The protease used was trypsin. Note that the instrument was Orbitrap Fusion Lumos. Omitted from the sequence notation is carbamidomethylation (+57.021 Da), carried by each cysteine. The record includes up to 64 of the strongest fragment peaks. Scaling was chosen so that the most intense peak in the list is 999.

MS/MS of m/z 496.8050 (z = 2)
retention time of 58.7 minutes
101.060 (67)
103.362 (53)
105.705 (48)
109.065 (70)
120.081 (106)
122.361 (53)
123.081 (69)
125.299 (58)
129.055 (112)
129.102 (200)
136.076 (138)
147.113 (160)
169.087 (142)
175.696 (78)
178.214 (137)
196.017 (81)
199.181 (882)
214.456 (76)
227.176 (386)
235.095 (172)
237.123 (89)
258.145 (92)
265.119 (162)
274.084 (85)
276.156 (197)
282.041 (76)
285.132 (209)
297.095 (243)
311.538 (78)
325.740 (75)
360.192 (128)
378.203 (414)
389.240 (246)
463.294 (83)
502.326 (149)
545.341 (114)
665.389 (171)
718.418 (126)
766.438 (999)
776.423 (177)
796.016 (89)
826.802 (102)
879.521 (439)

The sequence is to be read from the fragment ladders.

The precursor at m/z 496.8050, charge 2+, has a neutral mass of 991.595 Da.

The y ions, taken from the C-terminus, build up from water plus a proton (19.018):
y1 147.113: +128.095 = K
y2 276.156: +129.043 = E
y3 389.240: +113.084 = L/I
y4 502.326: +113.086 = L/I
y5 665.389: +163.063 = Y
y6 766.438: +101.049 = T
y7 879.521: +113.083 = L/I
Difference between MH+ and the last y ion: 113.08 = L/I

Result: ILTYLLEK, 991.595 Da (calculated). The masses do not tell L from I, so that choice is not read from the ladders.

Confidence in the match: 99%
Marked peaks: 129.102 is y1-H2O, 136.076 is Y immonium, 147.113 is y1, 199.181 is a2, 227.176 is b2, 237.123 is TY-CO internal, 258.145 is y2-H2O, 265.119 is TY internal, 276.156 is y2, 360.192 is LTY-H2O internal, 378.203 is LTY internal, 389.240 is y3, 502.326 is y4, 665.389 is y5, 766.438 is y6, 879.521 is y7